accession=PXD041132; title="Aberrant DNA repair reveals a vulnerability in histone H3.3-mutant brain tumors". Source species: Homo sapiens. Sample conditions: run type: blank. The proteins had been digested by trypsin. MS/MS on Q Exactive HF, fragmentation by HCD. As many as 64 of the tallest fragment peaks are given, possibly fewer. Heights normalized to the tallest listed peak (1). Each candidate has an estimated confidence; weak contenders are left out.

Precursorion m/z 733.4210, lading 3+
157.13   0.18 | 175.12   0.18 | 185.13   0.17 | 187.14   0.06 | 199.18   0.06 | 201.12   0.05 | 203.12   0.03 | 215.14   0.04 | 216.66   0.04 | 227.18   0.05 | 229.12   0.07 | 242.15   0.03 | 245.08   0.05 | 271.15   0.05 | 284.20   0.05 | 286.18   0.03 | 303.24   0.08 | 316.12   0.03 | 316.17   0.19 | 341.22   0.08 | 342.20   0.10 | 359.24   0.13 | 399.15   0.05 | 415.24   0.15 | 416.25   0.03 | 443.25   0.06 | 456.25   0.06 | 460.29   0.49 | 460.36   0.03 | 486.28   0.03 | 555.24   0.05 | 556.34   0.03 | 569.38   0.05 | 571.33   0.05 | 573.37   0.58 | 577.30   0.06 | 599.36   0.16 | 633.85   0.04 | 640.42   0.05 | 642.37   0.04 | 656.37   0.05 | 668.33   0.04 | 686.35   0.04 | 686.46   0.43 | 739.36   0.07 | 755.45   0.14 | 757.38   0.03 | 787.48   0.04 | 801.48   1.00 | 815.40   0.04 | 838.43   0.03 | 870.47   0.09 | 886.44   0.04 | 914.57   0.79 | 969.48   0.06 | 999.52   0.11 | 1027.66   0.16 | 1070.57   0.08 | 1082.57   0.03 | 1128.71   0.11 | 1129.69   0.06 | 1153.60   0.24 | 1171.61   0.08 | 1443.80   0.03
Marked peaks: y1 (175.12), y2 (359.24), y3 (460.29), y4 (573.37), y5 (686.46), y6 (801.48), y7 (914.57), y8 (1027.66), y9 (1128.71), y12 (1443.80), b2 (185.13), b3 (316.17), b4 (415.24), b5 (599.36), b6 (656.37), b7 (755.45), b8 (870.47), b9 (999.52), b10 (1070.57), b11 (1171.61), y4-NH3 (556.34), b11-H2O (1153.60), b11-H2O 2+ (577.30), b12-H2O 2+ (633.85), a2 (157.13), internal TI-CO (187.14), internal II-CO (199.18), internal ID-CO (201.12), internal TI (215.14), internal II (227.18), internal ID (229.12), internal K[+56.0262]G (242.15), internal DE (245.08), internal VK[+56.0262] (284.20), internal TK[+56.0262] (286.18), internal DEA (316.12), internal VK[+56.0262]G (341.22), internal IID (342.20), internal TIID (443.25), internal K[+56.0262]GVD (456.25)
Top candidate: AIMVK[+56.0262]GVDEATIIDILTK[+56.0262]R [0.90]
Elemental formula: C98H172N24O30S
Mass error: +0.9 ppm
Bond coverage: 17 of 18
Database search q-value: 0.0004
Species: Homo sapiens
Residues whose order the peaks leave open: A1-I2